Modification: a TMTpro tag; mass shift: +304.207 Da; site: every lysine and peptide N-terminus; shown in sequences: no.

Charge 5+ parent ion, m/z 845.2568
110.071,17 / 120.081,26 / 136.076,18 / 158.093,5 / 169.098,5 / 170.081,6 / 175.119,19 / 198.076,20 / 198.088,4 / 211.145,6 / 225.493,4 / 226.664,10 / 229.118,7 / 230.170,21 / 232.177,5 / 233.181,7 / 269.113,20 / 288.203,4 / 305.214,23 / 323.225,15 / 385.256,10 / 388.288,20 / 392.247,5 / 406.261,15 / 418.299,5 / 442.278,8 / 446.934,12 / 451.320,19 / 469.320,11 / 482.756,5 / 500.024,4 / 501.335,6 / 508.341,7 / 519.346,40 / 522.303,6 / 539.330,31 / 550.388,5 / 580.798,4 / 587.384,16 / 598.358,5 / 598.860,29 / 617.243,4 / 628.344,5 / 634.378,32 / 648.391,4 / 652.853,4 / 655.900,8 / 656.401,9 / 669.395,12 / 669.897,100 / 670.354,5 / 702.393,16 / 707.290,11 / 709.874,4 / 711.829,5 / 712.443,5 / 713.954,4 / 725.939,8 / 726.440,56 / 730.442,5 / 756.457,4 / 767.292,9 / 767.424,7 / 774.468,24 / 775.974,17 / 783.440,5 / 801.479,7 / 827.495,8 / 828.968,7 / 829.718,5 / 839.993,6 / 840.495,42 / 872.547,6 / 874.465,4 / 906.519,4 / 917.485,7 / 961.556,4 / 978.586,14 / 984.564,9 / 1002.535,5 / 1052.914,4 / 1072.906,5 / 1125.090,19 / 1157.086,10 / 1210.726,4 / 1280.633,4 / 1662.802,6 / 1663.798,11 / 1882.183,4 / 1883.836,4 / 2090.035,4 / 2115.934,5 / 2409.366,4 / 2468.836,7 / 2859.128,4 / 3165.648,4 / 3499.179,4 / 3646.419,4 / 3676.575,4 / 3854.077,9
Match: SLKSGDAAIVEMVPGKPM[Oxidation]CVESFSQYPPLGR
Posterior probability: 95%
Modifications: oxidation on M18; Elemental formula: C169[13C]21H308N40[15N]6O54S3; Explained intensity: 46%; Bonds covered: 15 of 30; Order not shown by the fragments: L2-K3, S4-D6, M12-V13, P14-V20, E21-F23, S24-Q25, P28-G30
What each peak is:
- 120.081: imm. F
- 136.076: imm. Y
- 158.093: y1-NH3
- 175.119: y1
- 305.214: whole tag
- 392.247: b1
- 442.278: y4
- 469.320: b3²⁺
- 522.303: y5-NH3
- 539.330: y5
- 587.384: internal-PGK
- 598.860: b6²⁺
- 634.378: b7²⁺
- 669.897: b8²⁺
- 702.393: y6
- 726.440: b9²⁺
- 775.974: b10²⁺
- 840.495: b11²⁺
- 917.485: y8
- 1125.090: y18-CH4SO²⁺
- 1157.086: y18²⁺
- 1280.633: y11
- 1662.802: y15-CH4SO
- 1663.798: y15-CH4SO 13C

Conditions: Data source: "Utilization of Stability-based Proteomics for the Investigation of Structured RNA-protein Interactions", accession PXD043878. Sample organism: Homo sapiens. Conditions of this sample: strain: LNCaP; material: nuclear lysate. Peptides were produced with trypsin as the protease. The instrument in this experiment was Orbitrap Exploris 480; ions were fragmented by HCD.